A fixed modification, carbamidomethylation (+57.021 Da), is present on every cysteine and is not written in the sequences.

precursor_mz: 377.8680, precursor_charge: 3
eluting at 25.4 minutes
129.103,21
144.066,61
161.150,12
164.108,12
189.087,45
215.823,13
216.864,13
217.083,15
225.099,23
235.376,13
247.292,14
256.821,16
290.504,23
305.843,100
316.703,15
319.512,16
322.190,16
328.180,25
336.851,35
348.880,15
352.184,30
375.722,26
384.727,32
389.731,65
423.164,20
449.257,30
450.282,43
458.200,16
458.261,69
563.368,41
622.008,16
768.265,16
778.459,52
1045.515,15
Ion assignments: 189.09: a2, 217.08: b2, 225.10: int(HS), 305.84: y7+++, 322.19: y2, 389.73: y6++, 423.16: b4-H2O, 449.26: y7-H2O++, 450.28: y3, 458.26: y7++, 563.37: y4, 778.46: y6
Leading candidate: DTHSQIKRF (0.99)
PTMs: none
Elemental formula: C49H78N16O15
Theoretical neutral mass: 1130.5833 Da
Explained intensity: 53%
Cleavages seen: 5 of 8
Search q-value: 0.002
Protein match: Coatomer subunit beta' (LOC113504086, A0A7E5WNS7)
Species: Trichoplusia ni
Neutral mass: 1130.582 Da
Residues whose order the peaks leave open: D1-T2, S4-Q5, R8-F9

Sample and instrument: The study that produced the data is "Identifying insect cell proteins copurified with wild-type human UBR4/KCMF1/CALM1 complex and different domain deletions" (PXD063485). Sampled organism(s): Trichoplusia ni. Sample details: strain: High Five cells; material: purified recombinant human UBR4/KCMF1/CALM1 complex with copurified insect proteins; extract: HisTrap affinity and size-exclusion purification. The digest was prepared with Asp-N. Instrument: Orbitrap Exploris 480, HCD.